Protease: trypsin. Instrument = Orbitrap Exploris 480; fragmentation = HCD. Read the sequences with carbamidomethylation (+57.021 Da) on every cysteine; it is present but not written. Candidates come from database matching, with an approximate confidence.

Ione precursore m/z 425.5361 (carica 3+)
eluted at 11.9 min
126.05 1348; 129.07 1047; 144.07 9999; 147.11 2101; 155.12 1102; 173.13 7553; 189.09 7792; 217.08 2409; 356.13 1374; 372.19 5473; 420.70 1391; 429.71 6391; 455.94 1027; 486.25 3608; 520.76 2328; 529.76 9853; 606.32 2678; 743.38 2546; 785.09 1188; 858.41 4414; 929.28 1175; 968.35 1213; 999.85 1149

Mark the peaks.
- 147.11: y1
- 606.32: y5
- 743.38: y6
- 372.19: y6^2
- 858.41: y7
- 429.71: y7^2
- 486.25: y8^2
- 529.76: y9^2
- 217.08: b2
- 420.70: y7-H2O^2
- 520.76: y9-H2O^2
- 189.09: a2

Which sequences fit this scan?
DTSIDHSRSEK
Match probability: 99%
Other possibilities: none found

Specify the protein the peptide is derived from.
Serine/arginine repetitive matrix protein 1 (LOC113502287, A0A7E5WGR7), residues 727 to 737 (not unique: other genes encoding it, 1).

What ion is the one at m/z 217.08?
That peak, m/z 217.08, is b2: the first 2 residues (DT), charge 1+.

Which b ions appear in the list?
b2.